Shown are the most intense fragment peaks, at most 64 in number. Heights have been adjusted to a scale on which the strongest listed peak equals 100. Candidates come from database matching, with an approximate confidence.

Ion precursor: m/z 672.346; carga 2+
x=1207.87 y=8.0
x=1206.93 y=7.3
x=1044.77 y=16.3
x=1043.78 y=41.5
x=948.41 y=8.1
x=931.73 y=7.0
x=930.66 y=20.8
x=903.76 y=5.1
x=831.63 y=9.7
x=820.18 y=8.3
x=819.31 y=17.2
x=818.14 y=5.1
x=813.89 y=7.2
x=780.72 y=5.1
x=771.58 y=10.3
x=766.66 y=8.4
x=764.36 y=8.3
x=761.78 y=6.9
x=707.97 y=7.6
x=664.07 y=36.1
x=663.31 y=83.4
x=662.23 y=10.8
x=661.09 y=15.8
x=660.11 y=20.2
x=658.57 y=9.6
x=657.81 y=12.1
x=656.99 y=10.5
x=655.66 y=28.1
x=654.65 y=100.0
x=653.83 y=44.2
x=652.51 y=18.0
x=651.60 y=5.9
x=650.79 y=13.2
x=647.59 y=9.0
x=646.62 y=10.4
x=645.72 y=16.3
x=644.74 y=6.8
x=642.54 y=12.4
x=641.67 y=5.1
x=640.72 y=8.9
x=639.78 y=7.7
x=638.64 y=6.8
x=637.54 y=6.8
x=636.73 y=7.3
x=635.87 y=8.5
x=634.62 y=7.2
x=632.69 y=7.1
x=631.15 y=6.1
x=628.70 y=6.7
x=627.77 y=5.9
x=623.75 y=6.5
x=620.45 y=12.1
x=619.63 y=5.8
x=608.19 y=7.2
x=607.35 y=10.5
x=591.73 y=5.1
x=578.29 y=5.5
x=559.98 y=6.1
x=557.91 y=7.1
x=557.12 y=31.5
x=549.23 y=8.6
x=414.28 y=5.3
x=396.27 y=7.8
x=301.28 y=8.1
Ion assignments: 831.63 (y7) | 930.66 (y8) | 1043.78 (y9) | 1206.93 (y10) | 301.28 (b2) | 414.28 (b3) | 642.54 (b5) | 771.58 (b6) | 396.27 (b3-H2O) | 663.31 (p-H2O++) | 931.73 (y8 iso1) | 1044.77 (y9 iso1)
Best candidate: HYIVEEPTVEK
Confidence: very high
Cleavages seen: 6 of 10
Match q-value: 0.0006
Protein's organism: Selaginella moellendorffii

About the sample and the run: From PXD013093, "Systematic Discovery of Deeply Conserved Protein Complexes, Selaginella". Source species: Selaginella moellendorffii. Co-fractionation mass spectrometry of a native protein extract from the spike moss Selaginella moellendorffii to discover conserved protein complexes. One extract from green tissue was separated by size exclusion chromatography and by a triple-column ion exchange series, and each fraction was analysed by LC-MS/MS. The sample: run type: fraction series; material: green tissue; extract: native protein extract, size exclusion chromatography; fraction: SEC fraction 23. The protease here was trypsin. Acquired on Orbitrap Fusion Lumos. Fragment tolerance: 0.5 m/z.